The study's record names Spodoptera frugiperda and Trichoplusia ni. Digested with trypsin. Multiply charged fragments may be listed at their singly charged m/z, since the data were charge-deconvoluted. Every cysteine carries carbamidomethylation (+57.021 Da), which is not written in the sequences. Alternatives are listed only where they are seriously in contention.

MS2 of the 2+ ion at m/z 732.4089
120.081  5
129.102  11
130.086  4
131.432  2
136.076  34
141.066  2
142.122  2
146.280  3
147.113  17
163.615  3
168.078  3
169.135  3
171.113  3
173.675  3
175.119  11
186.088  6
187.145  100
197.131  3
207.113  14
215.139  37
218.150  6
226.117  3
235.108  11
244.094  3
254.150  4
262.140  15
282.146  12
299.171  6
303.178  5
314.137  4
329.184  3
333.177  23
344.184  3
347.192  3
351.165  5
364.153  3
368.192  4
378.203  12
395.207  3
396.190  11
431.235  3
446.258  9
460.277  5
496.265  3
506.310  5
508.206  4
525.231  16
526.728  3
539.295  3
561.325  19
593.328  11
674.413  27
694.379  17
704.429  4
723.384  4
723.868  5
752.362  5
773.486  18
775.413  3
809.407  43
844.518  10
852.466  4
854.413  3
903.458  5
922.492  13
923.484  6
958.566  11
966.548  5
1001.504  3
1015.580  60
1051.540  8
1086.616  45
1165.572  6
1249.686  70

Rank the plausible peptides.
- TIYAGNAVLTLEAK: 0.99

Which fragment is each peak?
y1-H2O: 129.102
y1-NH3: 130.086
immonium Y: 136.076
y1: 147.113
int. AV: 171.113
int. NA: 186.088
a2: 187.145
b2-H2O: 197.131
int. YA-CO: 207.113
b2: 215.139
y2: 218.150
int. YA: 235.108
y3-H2O: 329.184
int. TLE: 344.184
y3: 347.192
b3: 378.203
b4-H2O: 431.235
y4: 460.277
y5: 561.325
y6: 674.413
y7: 773.486
y8: 844.518
y9: 958.566
y10: 1015.580
y11: 1086.616
y12: 1249.686